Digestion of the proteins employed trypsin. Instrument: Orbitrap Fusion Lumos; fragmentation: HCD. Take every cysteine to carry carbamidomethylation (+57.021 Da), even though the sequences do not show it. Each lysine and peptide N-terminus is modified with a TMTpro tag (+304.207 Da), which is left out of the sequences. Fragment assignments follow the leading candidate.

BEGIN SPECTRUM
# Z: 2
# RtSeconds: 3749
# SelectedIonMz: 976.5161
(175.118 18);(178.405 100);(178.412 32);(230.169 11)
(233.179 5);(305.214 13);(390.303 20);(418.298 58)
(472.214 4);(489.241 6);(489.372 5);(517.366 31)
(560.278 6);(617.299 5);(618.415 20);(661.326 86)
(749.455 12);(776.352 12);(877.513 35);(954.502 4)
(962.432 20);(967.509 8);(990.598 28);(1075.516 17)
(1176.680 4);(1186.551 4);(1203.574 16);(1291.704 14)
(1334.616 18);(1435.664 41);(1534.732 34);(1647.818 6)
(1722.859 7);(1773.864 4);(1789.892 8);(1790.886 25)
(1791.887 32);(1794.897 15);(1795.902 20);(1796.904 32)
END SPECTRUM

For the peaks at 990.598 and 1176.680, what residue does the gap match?
Delta = 186.082; match: tryptophan (W) (residue mass 186.079).

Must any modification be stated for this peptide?
The answer is no.

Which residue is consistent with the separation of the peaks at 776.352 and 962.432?
The gap equals 186.080 and corresponds to tryptophan (W), which has a residue mass of 186.079.

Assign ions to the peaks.
y1+ at 175.12, intact tag at 305.21, a1+ at 390.30, b1+ at 418.30, y4-NH3+ at 472.21, y4+ at 489.24, a2+ at 489.37, b2+ at 517.37, y5+ at 560.28, b3+ at 618.42, y6+ at 661.33, b4+ at 749.46, y7+ at 776.35, b5+ at 877.51, y8+ at 962.43, p-H2O++ at 967.51, b6+ at 990.60, y9+ at 1075.52, b7+ at 1176.68, y10-NH3+ at 1186.55, y10+ at 1203.57, b8+ at 1291.70, y11+ at 1334.62, y12+ at 1435.66, y13+ at 1534.73

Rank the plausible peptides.
LVTMQIWDTAGQER (firm, 99%)

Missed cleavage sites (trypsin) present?
None were missed.